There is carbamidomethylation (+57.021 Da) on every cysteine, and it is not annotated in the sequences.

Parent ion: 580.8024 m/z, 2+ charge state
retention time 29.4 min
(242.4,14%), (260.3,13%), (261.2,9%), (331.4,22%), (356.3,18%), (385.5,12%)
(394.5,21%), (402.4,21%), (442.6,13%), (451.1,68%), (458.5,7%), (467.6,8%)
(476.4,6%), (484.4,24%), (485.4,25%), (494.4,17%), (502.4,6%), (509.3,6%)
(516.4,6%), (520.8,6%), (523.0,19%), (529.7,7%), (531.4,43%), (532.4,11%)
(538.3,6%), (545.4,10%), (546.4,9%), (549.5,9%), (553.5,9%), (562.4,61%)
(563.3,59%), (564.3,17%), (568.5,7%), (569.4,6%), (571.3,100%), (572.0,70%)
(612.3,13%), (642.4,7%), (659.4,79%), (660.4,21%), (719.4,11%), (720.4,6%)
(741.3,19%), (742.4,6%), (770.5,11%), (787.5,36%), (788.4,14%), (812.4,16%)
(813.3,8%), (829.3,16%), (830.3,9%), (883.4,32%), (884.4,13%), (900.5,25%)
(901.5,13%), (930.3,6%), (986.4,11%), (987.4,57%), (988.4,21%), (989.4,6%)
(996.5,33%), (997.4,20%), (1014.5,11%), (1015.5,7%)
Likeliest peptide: EMLQQEAALK (near certain)
Molecular formula: C49H85N13O17S; Monoisotopic mass: 1159.5907 Da; Mass error: -0.4 ppm; Bond coverage: 9 of 9; Organism: Chlamydomonas reinhardtii; Observed mass: 1159.590 Da; Stretches of unproven order: none
Peak assignments: y2 (260.3), y3 (331.4), y4 (402.4), y5 (531.4), y6 (659.4), y7 (787.5), y7^2 (394.5), y8 (900.5), y8^2 (451.1), y9^2 (516.4), b2 (261.2), b4 (502.4), b9 (1014.5), y6-NH3 (642.4), y7-NH3 (770.5), b3-H2O (356.3), b4-H2O (484.4), b5-H2O (612.3), b6-H2O (741.3), b7-H2O (812.4), b8-H2O (883.4), b9-H2O (996.5), precursor-H2O^2 (571.3), y5 isotope (532.4), y6 isotope (660.4), y7 isotope (788.4), b8-H2O isotope (884.4), b9-H2O isotope (997.4), b9 isotope (1015.5)

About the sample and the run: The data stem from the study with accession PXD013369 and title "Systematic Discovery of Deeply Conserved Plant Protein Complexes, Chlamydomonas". The analysed material came from Chlamydomonas reinhardtii. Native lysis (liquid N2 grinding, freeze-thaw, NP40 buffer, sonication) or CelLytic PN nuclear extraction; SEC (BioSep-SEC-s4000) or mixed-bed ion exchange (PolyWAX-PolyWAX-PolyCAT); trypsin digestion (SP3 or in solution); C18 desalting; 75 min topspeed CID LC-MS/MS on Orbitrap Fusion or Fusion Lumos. Conditions of this sample: run type: fraction series; material: whole cells; fraction: 50. The sample was digested using trypsin. Fragmentation | CID. Low-resolution MS/MS; allow 0.5 m/z on fragment masses.